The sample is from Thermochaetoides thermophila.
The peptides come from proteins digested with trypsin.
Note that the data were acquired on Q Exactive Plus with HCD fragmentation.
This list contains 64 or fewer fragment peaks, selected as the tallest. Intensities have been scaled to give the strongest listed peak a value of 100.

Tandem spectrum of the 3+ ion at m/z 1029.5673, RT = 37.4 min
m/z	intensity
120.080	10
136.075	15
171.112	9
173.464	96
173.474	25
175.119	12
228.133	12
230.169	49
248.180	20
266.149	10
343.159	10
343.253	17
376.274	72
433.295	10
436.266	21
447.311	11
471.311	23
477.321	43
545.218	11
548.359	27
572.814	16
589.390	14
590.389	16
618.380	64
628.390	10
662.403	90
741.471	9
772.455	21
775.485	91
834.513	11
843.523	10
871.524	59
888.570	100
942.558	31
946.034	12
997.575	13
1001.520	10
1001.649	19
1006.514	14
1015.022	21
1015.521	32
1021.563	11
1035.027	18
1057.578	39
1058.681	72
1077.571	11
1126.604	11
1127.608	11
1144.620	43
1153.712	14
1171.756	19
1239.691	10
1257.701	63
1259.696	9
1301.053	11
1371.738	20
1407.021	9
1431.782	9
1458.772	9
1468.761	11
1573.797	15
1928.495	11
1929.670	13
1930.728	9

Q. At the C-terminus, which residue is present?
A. That is lysine (K).

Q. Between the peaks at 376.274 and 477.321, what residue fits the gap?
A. Observed difference: 101.047. Matching residue: threonine (T). Residue mass: 101.048.

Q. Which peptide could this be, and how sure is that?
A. [TMT6plex]-IQFPGVADSINSDLDNLGILLNATK[TMT6plex]
How sure: good
Could also be: none in contention

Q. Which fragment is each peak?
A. Imm-F at 120.080, VA internal at 171.112, IN internal at 228.133, tag ion at 230.169, LDN internal at 343.159, b(1) at 343.253, y(1) at 376.274, b(2) at 471.311, y(2) at 477.321, y(3) at 548.359, a(3) at 590.389, b(3) at 618.380, y(4) at 662.403, b(5) at 772.455, y(5) at 775.485, a(6) at 843.523, b(6) at 871.524, y(6) at 888.570, b(7) at 942.558, y(7) at 1001.649, b(8) at 1057.578, y(8) at 1058.681, b(9)-H2O at 1126.604, b(9)-H2O 13C at 1127.608, b(9) at 1144.620, y(9) at 1171.756, b(10)-H2O at 1239.691, b(10) at 1257.701, b(11) at 1371.738, b(12) at 1458.772, b(13) at 1573.797

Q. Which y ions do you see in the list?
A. y1, y2, y3, y4, y5, y6, y7, y8 and y9.

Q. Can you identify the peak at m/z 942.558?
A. The annotation at m/z 942.558 is b(7), which stands for the first 7 residues (IQFPGVA), charge 1+.

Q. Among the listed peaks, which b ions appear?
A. b1, b2, b3, b5, b6, b7, b8, b9, b10, b11, b12 and b13.